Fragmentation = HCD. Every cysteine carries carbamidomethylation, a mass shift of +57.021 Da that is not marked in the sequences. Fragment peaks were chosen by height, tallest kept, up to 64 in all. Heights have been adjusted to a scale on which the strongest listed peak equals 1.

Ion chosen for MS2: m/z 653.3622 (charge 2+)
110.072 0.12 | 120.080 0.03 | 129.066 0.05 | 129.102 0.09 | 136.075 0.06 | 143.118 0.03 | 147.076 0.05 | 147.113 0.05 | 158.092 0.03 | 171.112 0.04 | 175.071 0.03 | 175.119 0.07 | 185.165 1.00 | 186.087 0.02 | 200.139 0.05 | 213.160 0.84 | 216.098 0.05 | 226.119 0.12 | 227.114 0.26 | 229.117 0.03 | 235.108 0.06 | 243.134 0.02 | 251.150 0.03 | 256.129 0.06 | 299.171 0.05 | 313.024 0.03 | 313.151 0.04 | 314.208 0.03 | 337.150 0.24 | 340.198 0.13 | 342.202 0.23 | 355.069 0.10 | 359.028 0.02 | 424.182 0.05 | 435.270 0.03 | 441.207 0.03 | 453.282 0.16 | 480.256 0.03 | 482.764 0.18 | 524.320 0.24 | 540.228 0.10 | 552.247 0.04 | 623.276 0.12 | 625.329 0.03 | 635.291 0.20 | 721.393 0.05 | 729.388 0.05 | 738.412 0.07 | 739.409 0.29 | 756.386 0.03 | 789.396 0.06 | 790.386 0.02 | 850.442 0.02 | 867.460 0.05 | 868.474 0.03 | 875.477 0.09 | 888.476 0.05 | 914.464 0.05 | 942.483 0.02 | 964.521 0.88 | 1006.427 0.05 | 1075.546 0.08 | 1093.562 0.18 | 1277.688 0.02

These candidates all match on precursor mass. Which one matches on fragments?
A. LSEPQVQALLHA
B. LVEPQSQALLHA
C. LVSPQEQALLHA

Pick B, LVEPQSQALLHA. Looking at matched b and y ions, we get 4 for A, 11 for B and 6 for C.

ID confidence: high, 99%
Peak annotations: 110.072 (imm H); 185.165 (a2); 213.160 (b2); 216.098 (int QS); 226.119 (int PQ); 227.114 (y2); 229.117 (int VE); 251.150 (int LH); 313.151 (int PQS); 314.208 (a3); 340.198 (y3); 342.202 (b3); 435.270 (y4-H2O); 441.207 (int PQSQ); 453.282 (y4); 482.764 (y9^2+); 524.320 (y5); 625.329 (int PQSQAL); 721.393 (y7-H2O); 739.409 (y7); 850.442 (y8-NH3); 867.460 (y8); 964.521 (y9); 1075.546 (y10-H2O); 1093.562 (y10)